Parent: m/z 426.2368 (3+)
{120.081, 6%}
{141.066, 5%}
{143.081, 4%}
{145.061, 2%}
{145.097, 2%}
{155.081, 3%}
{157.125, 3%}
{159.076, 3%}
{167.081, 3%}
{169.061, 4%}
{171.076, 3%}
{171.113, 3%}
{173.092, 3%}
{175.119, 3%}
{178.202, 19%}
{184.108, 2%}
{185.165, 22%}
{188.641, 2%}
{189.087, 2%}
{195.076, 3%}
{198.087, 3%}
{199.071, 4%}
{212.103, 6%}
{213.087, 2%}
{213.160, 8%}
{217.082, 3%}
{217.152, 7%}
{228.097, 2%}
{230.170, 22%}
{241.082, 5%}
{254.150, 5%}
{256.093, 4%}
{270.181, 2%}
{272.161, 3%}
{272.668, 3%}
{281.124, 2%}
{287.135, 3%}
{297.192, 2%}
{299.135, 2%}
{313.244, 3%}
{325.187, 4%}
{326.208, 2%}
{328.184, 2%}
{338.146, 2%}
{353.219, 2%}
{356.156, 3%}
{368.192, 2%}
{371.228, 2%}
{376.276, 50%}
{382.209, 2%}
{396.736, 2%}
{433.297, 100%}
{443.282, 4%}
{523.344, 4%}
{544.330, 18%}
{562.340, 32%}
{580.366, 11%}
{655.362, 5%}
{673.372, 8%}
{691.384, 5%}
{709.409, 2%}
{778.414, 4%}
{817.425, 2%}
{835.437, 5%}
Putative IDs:
- VLGTAGSEEGK(tmt) (99%)
Modified residues: a TMT 6/10/11-plex tag on K11
Molecular formula: C51[13C]4H94N13[15N]O20
Matched intensity: 73%
Cleavages seen: 9 of 10
Source protein: Quinone oxidoreductase (Cryz, P47199)
Peak annotations: 376.276: y1+ | 188.641: y1++ | 433.297: y2+ | 217.152: y2++ | 562.340: y3+ | 691.384: y4+ | 778.414: y5+ | 835.437: y6+ | 213.160: b2+ | 270.181: b3+ | 371.228: b4+ | 544.330: y3-H2O+ | 272.668: y3-H2O++ | 673.372: y4-H2O+ | 817.425: y6-H2O+ | 353.219: b4-H2O+ | 185.165: a2+ | 141.066: int. GT-H2O | 145.061: int. GS | 145.097: int. TA-CO | 155.081: int. TA-H2O | 159.076: int. GT | 171.113: int. LG | 173.092: int. TA | 189.087: int. SE-CO | 199.071: int. SE-H2O | 217.082: int. SE | 254.150: int. LGT-H2O | 272.161: int. LGT | 287.135: int. GTAG | 230.170: cleaved tag

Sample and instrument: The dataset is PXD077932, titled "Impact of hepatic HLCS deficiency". The sample comes from Mus musculus. Sample details: run type: fraction series; material: liver; genotype: Hlcs floxed; time: 24 h fasted; tmt mix: eGFP-injected control and iCre-injected Hlcs liver knockout; fraction: 10. The digestion used trypsin. Acquired on Orbitrap Fusion Lumos with HCD.